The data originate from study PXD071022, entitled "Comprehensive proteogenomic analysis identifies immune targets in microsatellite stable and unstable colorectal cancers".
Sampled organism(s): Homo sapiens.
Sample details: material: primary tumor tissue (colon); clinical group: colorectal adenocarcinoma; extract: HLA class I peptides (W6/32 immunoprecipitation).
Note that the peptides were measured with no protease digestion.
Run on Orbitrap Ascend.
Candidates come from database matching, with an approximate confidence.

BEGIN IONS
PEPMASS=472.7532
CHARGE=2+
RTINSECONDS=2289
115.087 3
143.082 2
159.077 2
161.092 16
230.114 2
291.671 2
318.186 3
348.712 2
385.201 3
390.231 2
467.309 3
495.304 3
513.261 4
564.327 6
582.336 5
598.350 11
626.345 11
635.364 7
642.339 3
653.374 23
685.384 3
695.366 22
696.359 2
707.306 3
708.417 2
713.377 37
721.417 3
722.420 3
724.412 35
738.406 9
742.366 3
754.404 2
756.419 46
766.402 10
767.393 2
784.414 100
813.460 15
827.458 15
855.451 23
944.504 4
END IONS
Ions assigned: 143.082 [y2-H2O], 159.077 [int SA], 161.092 [y2], 230.114 [int SAA], 385.201 [b3], 495.304 [int PRQL], 513.261 [b4], 582.336 [int PRQLS], 598.350 [a5], 626.345 [b5], 653.374 [int PRQLSA], 685.384 [a6], 695.366 [b6-H2O], 713.377 [b6], 756.419 [a7], 766.402 [b7-H2O], 767.393 [b7-NH3], 784.414 [b7], 813.460 [y8], 827.458 [a8], 855.451 [b8], 944.504 [p]
Ranked matches:
1. MPRQLSAAA 99%
Monoisotopic mass: 943.4909 Da
Bond coverage: 7 of 8
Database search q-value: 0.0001
Source protein: Lysosome-associated membrane glycoprotein 3 (LAMP3, Q9UQV4)
Measured neutral mass: 943.492 Da